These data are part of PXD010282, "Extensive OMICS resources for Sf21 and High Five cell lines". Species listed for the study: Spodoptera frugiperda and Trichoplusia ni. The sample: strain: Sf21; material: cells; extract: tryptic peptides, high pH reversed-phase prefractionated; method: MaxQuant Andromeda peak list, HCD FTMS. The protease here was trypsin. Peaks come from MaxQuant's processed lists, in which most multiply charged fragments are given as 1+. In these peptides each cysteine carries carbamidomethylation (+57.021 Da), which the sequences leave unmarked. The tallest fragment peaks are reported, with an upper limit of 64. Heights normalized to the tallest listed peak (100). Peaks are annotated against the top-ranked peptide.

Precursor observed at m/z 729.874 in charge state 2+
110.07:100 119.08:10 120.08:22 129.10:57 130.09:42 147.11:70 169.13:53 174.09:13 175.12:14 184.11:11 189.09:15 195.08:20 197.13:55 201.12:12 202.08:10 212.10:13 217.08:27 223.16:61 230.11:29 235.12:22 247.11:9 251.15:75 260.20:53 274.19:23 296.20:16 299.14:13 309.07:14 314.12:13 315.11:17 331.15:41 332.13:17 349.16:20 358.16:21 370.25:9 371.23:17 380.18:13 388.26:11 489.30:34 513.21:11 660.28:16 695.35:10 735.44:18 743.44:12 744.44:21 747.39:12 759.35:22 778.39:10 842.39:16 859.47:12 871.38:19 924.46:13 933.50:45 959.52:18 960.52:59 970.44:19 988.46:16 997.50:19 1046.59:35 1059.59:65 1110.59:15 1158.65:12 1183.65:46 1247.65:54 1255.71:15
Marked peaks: y1+ +K = 147.11, y2+ +I = 260.20, y3+ +Q = 388.26, y4+ +T = 489.30, y6+ +FV = 735.44, y8+ +M[Oxidation]D = 997.50, y9+ +L = 1110.59, y10+ +H = 1247.65, b2+ +NP = 212.10, b3+ +H = 349.16, b7+ = 871.38, b8+ +V = 970.44, y1-H2O+ = 129.10, y1-NH3+ = 130.09, y3-H2O+ = 370.25, y3-NH3+ = 371.23, y8-CH4SO+ = 933.50, y9-CH4SO+ = 1046.59, y10-CH4SO+ = 1183.65, b2-NH3+ = 195.08, b3-H2O+ = 331.15, b3-NH3+ = 332.13, a2+ = 184.11, int(HLM[Oxidation]D) = 513.21, immonium H = 110.07, immonium F = 120.08
Top hit: NPHLM[Oxidation]DFVTQIK 0.99
PTMs: oxidation on M5
Formula: C65H103N17O19S
Explained intensity: 49%
Bonds covered: 9 of 11